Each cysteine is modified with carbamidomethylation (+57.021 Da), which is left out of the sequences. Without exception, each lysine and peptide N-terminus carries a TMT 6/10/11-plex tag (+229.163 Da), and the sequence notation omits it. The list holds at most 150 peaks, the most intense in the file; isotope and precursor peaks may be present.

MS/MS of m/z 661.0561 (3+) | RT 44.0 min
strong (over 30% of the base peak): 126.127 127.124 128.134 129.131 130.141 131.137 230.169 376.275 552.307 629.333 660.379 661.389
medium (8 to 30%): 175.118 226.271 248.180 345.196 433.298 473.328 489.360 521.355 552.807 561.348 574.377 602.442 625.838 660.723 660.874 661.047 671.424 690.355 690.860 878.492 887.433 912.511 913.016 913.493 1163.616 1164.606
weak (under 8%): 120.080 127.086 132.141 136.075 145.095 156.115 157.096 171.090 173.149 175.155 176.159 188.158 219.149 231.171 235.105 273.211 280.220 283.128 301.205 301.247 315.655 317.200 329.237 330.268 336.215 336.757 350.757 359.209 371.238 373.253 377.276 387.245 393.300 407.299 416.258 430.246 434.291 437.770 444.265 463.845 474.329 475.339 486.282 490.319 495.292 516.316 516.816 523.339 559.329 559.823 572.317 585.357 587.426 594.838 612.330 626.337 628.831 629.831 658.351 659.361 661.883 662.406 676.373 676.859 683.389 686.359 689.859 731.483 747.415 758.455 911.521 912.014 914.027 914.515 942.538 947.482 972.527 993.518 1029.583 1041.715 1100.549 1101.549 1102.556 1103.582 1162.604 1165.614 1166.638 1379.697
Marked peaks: [(376.275, "y1 +K"), (489.360, "y2 +L"), (602.442, "y3 +L"), (731.483, "y4 +E"), (587.426, "b1 +K"), (387.245, "b3++ +GE"), (437.770, "b4++ +T"), (552.307, "b6++ +ND"), (625.838, "b7++ +F"), (1379.697, "b8 +E"), (690.355, "b8++"), (486.282, "b5-NH3++"), (120.080, "imm. F"), (230.169, "tag ion"), (126.127, "reporter ion"), (127.124, "reporter ion"), (128.134, "reporter ion"), (129.131, "reporter ion"), (130.141, "reporter ion"), (131.137, "reporter ion"), (132.141, "reporter ion M+1"), (231.171, "tag ion M+1"), (377.276, "y1 M+1"), (552.807, "b6++ M+1"), (626.337, "b7++ M+1"), (690.860, "b8++ M+1")]
Candidates, best first:
* KGETNDFELLK [99%]
Calculated mass: 1980.1500 Da
Error: -1.8 ppm
Share of listed intensity explained: 51%
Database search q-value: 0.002
Taxon: Homo sapiens
Neutral mass: 1980.146 Da
Residues the ladder does not order: G2-E3, N5-D6

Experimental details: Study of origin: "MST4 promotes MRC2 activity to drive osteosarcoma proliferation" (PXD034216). Organism: Homo sapiens. Recorded for this sample: strain: SaOS-2; material: osteosarcoma cells; tmt mix: MST4 overexpression and empty vector control, three replicates each. enzyme=trypsin. Tandem mass spectra were obtained on Orbitrap Fusion by means of HCD fragmentation.